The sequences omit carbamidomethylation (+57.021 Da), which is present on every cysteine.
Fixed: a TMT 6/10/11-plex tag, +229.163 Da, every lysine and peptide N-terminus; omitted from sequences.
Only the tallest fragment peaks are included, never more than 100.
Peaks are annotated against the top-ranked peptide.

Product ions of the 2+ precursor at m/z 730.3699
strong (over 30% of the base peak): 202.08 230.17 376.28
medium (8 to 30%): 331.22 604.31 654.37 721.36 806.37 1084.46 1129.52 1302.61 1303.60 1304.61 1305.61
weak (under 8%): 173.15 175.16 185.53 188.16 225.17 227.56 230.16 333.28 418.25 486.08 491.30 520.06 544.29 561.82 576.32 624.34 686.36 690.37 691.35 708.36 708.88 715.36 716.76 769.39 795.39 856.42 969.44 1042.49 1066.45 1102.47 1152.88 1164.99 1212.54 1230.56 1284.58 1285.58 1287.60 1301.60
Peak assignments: {"376.28": "y1", "491.30": "y2", "654.37": "y3", "769.39": "y4", "856.42": "y5", "1042.49": "y7", "1129.52": "y8", "331.22": "b1", "418.25": "b2", "604.31": "b4", "691.35": "b5", "806.37": "b6", "969.44": "b7", "1084.46": "b8", "1066.45": "b8-H2O", "576.32": "a4", "721.36": "p-H2O²⁺", "230.17": "tag ion"}
Potential peptides:
- TSGESDYDK (secure, 99%)
Modifications: only the fixed ones; Elemental formula: C56[13C]8H100N12[15N]2O24; Calculated monoisotopic mass: 1458.7244 Da; Precursor error: +0.6 ppm; Share of listed intensity explained: 45%; Precursor neutral mass: 1458.725 Da

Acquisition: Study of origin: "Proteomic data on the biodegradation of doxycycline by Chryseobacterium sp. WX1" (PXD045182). Species sampled: Chryseobacterium sp. P567. Digestion: trypsin. The spectra come from Orbitrap Exploris 480, and fragmentation was by HCD.